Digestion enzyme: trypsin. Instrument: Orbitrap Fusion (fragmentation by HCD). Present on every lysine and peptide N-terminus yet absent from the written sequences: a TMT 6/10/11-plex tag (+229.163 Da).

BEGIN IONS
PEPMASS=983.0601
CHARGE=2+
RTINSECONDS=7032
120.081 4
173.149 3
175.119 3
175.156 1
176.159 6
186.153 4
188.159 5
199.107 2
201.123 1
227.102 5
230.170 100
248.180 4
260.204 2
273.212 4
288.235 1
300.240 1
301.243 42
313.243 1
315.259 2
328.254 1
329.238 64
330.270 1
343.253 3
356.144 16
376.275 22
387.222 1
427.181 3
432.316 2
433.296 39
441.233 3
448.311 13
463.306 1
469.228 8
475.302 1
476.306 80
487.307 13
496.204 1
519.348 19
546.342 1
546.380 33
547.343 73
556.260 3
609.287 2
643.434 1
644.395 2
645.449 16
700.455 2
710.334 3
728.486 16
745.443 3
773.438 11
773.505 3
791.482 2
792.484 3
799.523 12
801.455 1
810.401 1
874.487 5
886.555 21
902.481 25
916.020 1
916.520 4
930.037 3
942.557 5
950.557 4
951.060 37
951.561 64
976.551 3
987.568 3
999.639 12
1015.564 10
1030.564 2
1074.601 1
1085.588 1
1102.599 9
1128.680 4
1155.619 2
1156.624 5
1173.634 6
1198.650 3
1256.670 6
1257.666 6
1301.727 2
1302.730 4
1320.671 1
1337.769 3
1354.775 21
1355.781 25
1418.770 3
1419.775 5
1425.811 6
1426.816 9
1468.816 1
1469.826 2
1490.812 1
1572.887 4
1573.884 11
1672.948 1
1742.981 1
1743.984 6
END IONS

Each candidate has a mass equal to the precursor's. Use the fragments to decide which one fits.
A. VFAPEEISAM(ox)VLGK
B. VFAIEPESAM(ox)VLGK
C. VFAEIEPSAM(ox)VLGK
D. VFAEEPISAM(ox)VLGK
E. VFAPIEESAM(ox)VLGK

A, VFAPEEISAM(ox)VLGK. In terms of matched b and y ions, the counts are 17 for A, 14 for B, 14 for C, 15 for D and 15 for E.

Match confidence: 99%
Fragment assignments:
  376.275 y1
  433.296 y2
  546.380 y3
  645.449 y4
  792.484 y5
  950.557 y7
  1418.770 y11
  329.238 b1
  476.306 b2
  547.343 b3
  644.395 b4
  773.438 b5
  902.481 b6
  1015.564 b7
  1102.599 b8
  1173.634 b9
  1320.671 b10
  728.486 y5-CH4SO
  799.523 y6-CH4SO
  886.555 y7-CH4SO
  999.639 y8-CH4SO
  1128.680 y9-CH4SO
  1354.775 y11-CH4SO
  1425.811 y12-CH4SO
  1572.887 y13-CH4SO
  1155.619 b9-H2O
  1256.670 b10-CH4SO
  1468.816 b12-CH4SO
  301.243 a1
  448.311 a2
  519.348 a3
  745.443 a5
  874.487 a6
  987.568 a7
  1074.601 a8
  951.060 p-CH4SO 2+
  199.107 int. PE-CO
  201.123 int. IS
  227.102 int. PE
  356.144 int. PEE
  427.181 int. APEE
  469.228 int. PEEI
  556.260 int. PEEIS
  120.081 immonium F
  230.170 intact tag
  951.561 p-CH4SO 2+ M+1
  1257.666 b10-CH4SO M+1
  1355.781 y11-CH4SO M+1
  1419.775 y11 M+1
  1426.816 y12-CH4SO M+1